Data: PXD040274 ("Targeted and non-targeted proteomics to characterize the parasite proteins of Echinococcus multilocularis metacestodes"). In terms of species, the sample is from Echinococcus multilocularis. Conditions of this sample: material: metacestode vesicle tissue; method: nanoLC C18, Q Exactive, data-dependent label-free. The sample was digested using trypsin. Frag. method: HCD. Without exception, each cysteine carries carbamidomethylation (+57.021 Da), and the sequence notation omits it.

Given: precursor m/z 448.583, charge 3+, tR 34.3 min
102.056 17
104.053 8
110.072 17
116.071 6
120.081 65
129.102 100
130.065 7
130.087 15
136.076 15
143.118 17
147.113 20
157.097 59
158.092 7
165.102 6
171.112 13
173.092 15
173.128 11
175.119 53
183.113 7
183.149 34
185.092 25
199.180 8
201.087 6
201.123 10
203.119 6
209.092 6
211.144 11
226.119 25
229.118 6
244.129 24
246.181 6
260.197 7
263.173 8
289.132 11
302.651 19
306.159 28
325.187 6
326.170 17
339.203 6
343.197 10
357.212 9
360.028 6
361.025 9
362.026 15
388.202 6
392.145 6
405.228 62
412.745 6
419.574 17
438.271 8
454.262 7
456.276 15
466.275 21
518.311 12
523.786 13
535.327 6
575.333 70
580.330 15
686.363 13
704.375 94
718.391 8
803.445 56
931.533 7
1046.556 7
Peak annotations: y(1) = 175.119, y(2) = 306.159, y(3) = 405.228, y(3)++ = 203.119, y(4) = 518.311, y(5) = 575.333, y(6) = 704.375, y(7) = 803.445, y(8) = 931.533, y(8)++ = 466.275, y(9) = 1046.556, y(9)++ = 523.786, y(10)++ = 580.330, y(11)+++ = 419.574, b(2) = 185.092, y(1)-NH3 = 158.092, y(2)-NH3 = 289.132, y(3)-NH3 = 388.202, y(6)-H2O = 686.363, a(2) = 157.097, int. GI-CO = 143.118, int. GI = 171.112, int. PL-CO = 183.149, int. LD-CO = 201.123, int. PL = 211.144, int. LD = 229.118, int. DK = 244.129, int. PLD = 326.170, int. DKV = 343.197, int. LDK = 357.212, immonium E = 102.056, immonium M = 104.053
Sequence: SPLDKVEGIVMR
Certainty: high, 99%
Lower-ranked matches: none
Modifications: none; Calculated mass: 1342.7279 Da; Backbone bonds with an ion: 11 of 11; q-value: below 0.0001; Protein match: 26S proteasome non-ATPase regulatory subunit 13 (EmuJ_001148200, A0A068YGJ1); Residues: 234-245; Neutral mass: 1342.727 Da